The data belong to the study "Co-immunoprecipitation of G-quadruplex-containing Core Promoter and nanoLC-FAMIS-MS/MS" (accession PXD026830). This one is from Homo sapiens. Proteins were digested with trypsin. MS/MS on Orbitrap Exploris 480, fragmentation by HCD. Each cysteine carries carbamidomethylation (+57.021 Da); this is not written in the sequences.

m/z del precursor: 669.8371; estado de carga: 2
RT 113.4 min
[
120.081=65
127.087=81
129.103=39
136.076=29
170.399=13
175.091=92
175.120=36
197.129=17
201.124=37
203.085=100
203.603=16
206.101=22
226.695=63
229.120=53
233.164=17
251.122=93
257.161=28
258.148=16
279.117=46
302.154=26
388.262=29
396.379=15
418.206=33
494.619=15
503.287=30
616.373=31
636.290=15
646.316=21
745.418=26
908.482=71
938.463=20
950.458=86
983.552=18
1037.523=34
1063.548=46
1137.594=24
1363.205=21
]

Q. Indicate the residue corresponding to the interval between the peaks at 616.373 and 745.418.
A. The observed gap, 129.045, agrees with the residue mass of glutamate (E), 129.043.

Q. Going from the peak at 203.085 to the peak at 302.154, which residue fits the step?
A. Subtraction gives 99.069, which matches the residue mass of valine (V) (99.068).

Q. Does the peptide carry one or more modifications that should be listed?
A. None to report.

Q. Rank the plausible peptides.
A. AMVEYEIDLQK [99%]

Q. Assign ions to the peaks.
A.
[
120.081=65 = n/a
127.087=81 = n/a
129.103=39 = y1-H2O
136.076=29 = Imm-Y
170.399=13 = n/a
175.091=92 = a2
175.120=36 = n/a
197.129=17 = n/a
201.124=37 = n/a
203.085=100 = b2
203.603=16 = n/a
206.101=22 = n/a
226.695=63 = n/a
229.120=53 = n/a
233.164=17 = n/a
251.122=93 = n/a
257.161=28 = y2-H2O
258.148=16 = y2-NH3
279.117=46 = n/a
302.154=26 = b3
388.262=29 = y3
396.379=15 = n/a
418.206=33 = n/a
494.619=15 = n/a
503.287=30 = y4
616.373=31 = y5
636.290=15 = n/a
646.316=21 = n/a
745.418=26 = y6
908.482=71 = y7
938.463=20 = n/a
950.458=86 = n/a
983.552=18 = n/a
1037.523=34 = y8
1063.548=46 = n/a
1137.594=24 = n/a
1363.205=21 = n/a
]

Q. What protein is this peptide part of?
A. Poly [ADP-ribose] polymerase 1 (PARP1, P09874), residues 685 to 695.

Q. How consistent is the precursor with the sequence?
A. The expected m/z is 669.8341, making the error +4.4 ppm.

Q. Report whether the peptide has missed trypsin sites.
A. No.